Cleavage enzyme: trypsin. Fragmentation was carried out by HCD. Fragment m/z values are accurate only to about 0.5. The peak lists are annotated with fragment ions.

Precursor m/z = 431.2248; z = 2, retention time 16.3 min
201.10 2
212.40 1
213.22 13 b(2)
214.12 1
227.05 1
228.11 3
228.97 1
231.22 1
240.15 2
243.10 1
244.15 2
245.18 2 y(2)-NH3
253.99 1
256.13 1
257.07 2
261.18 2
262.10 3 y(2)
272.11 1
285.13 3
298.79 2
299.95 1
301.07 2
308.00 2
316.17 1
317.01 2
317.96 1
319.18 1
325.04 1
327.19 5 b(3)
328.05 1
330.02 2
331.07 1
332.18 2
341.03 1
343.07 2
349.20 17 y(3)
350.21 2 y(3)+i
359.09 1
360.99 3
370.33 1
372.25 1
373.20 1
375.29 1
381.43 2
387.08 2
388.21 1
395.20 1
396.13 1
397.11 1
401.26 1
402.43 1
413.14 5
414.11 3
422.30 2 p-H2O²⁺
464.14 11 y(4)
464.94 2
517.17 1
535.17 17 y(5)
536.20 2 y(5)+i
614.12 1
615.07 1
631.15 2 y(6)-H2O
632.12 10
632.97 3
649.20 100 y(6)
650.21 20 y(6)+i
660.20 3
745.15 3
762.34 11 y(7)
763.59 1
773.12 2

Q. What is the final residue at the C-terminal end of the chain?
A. Arginine (R)

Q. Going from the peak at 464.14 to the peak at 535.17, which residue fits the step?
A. A gap of 71.03 fits alanine (A), residue mass 71.04.

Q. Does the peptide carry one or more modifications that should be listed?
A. The answer is no.

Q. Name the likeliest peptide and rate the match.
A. VINADSSR (confidence 99%)

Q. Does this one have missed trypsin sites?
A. There are none.

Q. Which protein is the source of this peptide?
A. Trifunctional nucleotide phosphoesterase protein YfkN (yfkN, O34313), residues 530 to 537.

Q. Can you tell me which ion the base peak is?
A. Ion: y(6). m/z: 649.20. Corresponds to the last 6 residues (NADSSR), charge 1+.